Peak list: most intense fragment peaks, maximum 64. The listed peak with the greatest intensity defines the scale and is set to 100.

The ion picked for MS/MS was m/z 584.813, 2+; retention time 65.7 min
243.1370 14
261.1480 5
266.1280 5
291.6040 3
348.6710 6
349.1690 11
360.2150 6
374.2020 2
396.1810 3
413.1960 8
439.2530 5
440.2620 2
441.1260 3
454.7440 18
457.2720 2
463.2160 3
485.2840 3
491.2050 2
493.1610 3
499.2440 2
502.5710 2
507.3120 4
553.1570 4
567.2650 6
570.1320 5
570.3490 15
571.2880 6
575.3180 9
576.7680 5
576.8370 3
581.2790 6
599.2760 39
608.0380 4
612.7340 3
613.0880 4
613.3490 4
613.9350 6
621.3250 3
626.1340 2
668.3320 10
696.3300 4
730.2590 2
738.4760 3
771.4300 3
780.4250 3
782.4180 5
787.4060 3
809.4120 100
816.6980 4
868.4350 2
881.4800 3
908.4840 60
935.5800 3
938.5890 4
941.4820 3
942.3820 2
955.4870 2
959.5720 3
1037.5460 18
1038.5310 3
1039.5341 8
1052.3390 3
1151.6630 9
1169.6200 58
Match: HQFWPLVEI
Conf.: 99%
Modifications: none | Elemental formula: C58H81N13O13 | Bonds covered: 7 of 8 | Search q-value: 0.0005 | Observed mass: 1167.611 Da
Fragment ions: y2 261.1480, y3 360.2150, y5 570.3490, b2 266.1280, b3 413.1960, b4 599.2760, b5 696.3300, b5^2 348.6710, b6 809.4120, b7 908.4840, b7^2 454.7440, b8 1037.5460, y2-H2O 243.1370, b4-H2O 581.2790, a4 571.2880, a5 668.3320, int. PLVE 439.2530, int. PLVE 13C 440.2620

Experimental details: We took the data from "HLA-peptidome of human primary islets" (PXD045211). In terms of species, the sample is from Homo sapiens. The sample: material: pancreatic islets; clinical group: non-diabetic donor; treatment: none (untreated); extract: HLA class I-bound peptides (W6/32 immunoprecipitation). Which protease was used? None; the peptides were measured undigested. Analysis was carried out on timsTOF SCP.